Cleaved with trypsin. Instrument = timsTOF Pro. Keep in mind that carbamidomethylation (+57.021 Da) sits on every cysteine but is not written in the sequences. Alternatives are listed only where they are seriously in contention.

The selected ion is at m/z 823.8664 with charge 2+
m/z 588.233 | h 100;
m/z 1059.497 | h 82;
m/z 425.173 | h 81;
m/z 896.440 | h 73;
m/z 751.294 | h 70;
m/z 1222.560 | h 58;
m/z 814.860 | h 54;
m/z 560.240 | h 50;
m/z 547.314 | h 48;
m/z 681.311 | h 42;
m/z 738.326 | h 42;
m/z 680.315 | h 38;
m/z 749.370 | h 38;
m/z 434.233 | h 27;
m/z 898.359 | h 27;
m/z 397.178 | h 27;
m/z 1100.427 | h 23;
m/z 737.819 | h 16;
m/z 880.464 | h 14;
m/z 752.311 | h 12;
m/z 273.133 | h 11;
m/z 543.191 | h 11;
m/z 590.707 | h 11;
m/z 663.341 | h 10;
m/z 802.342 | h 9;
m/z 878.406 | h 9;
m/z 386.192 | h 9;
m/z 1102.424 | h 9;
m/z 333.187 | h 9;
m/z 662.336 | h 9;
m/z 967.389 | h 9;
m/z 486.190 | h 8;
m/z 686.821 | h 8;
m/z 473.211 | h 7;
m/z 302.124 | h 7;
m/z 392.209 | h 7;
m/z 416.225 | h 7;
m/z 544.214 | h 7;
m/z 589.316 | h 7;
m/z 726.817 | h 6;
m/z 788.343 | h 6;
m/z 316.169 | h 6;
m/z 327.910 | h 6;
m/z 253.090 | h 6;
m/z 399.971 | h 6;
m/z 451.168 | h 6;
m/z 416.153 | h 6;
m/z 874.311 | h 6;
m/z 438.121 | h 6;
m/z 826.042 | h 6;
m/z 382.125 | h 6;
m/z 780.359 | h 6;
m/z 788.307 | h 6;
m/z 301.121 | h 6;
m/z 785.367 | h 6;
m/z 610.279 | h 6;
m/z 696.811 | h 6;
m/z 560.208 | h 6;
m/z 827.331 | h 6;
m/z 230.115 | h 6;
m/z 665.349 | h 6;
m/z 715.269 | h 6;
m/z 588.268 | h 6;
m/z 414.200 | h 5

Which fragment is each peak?
int. DH = 253.090, y3 = 333.187, a4 = 397.178, int. DHY = 416.153, y4-H2O = 416.225, b4 = 425.173, y4 = 434.233, y5 = 547.314, a5 = 560.240, b5 = 588.233, y6 = 662.336, y11++ = 680.315, y12++ = 737.819, y7 = 749.370, b6 = 751.294, y13++ = 788.343, prec-H2O++ = 814.860, y8 = 896.440, b7 = 898.359, b8-H2O = 967.389, y9 = 1059.497, b9 = 1100.427, y10 = 1222.560

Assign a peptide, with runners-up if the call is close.
ATDHYYFSDLTTGR 99%

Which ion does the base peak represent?
The peak at m/z 588.233 is the ion b5, which here means the first 5 residues (ATDHY), charge 1+.

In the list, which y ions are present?
y3, y4, y5, y6, y7, y8, y9, y10, y11, y12 and y13.